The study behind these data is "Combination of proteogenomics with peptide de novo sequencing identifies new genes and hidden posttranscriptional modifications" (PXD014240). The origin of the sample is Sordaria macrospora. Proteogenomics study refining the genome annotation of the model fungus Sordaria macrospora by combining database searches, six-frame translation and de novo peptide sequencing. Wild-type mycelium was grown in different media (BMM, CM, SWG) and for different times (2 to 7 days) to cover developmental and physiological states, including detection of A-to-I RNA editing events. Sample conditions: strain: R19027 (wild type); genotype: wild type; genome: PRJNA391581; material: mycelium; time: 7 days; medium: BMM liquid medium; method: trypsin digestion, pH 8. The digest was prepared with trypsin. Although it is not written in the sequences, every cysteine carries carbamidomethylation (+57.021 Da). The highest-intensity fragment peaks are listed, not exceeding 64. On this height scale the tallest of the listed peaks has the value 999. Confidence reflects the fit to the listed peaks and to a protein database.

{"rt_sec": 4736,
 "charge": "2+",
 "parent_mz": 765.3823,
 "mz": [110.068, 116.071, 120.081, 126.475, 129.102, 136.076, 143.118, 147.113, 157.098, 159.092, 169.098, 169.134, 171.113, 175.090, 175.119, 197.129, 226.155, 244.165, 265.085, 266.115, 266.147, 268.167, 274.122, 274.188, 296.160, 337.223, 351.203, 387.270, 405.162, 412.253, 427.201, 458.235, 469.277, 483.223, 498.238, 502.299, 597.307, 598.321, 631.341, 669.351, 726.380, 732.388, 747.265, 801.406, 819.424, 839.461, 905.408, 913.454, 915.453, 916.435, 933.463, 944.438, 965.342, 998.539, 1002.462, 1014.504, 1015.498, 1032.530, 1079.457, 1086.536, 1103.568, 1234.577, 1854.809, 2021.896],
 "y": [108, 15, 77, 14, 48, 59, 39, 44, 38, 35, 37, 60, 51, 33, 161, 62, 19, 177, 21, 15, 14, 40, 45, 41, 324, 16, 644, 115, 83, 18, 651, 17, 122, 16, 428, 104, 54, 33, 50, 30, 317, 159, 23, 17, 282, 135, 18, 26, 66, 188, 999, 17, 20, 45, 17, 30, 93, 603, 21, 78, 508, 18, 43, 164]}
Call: (pyro)-QIAMAVNSTEDLVR
Est. probability: 99%
Runners-up: n/a
Mods: cyclisation to pyroglutamate on the N-terminus
Error: -3.6 ppm
Matched intensity: 66%
Source protein: Carbamoyl phosphate synthase arginine-specific large chain, mitochondrial (SMACR_04331, A0A8S9A1H8)
Protein positions: 539-552
Organism: Sordaria macrospora
Neutral mass: 1528.750 Da
Order taken from the database: Q1-A3
Peak labels: y8 (933.463); b4 (427.201); y9 (1032.530); y10 (1103.568); b5 (498.238); b3 (296.160); y7 (819.424); y8-NH3 (916.435); y1 (175.119); y6 (732.388); y3 (387.270); y4 (502.299); y9-NH3 (1015.498); y10-NH3 (1086.536); y8-H2O (915.453); a2 (197.129); b6 (597.307); int AV (171.113); y5 (631.341); int AMA (274.122); y2 (274.188); a3 (268.167); int AV-CO (143.118); y8-H2O++ (458.235); y7-H2O (801.406)